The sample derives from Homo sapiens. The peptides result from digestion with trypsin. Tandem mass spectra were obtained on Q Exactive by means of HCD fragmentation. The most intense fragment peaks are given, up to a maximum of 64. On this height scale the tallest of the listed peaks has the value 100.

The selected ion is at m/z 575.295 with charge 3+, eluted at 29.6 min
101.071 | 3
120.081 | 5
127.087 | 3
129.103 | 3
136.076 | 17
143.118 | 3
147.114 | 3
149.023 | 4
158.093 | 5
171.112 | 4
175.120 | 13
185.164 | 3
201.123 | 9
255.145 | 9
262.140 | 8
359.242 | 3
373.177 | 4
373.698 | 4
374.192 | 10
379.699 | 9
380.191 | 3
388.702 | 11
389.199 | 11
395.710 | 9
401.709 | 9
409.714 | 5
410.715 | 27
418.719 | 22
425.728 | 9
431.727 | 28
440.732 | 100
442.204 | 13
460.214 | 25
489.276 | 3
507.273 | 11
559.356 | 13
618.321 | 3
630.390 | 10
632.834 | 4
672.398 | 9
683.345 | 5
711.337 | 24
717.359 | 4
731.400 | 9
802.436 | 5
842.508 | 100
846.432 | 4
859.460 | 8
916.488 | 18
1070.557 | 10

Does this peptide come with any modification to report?
Yes. Reportable: carbamidomethylation on D11.

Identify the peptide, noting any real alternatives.
RSESPPGPGGD[Carbamidomethyl]ASLLAR (prob. 0.90)

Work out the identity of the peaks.
175.12 (y1 +R); 359.24 (y3 +LA); 559.36 (y5 +SL); 630.39 (y6 +A); 802.44 (y7 +D[Carbamidomethyl]); 859.46 (y8 +G); 916.49 (y9 +G); 507.27 (y10 2+ +P); 1070.56 (y11 +G); 632.83 (y13 2+ +PP); 373.18 (b3 +RSE); 460.21 (b4 +S); 711.34 (b7 +PPG); 158.09 (y1-NH3); 442.20 (b4-H2O); 683.35 (a7)

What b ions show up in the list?
b3, b4 and b7.

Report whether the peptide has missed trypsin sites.
1; cleavage was missed after R1.

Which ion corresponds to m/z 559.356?
The peak at m/z 559.356 comes from y5, that is, the last 5 residues (SLLAR), charge 1+.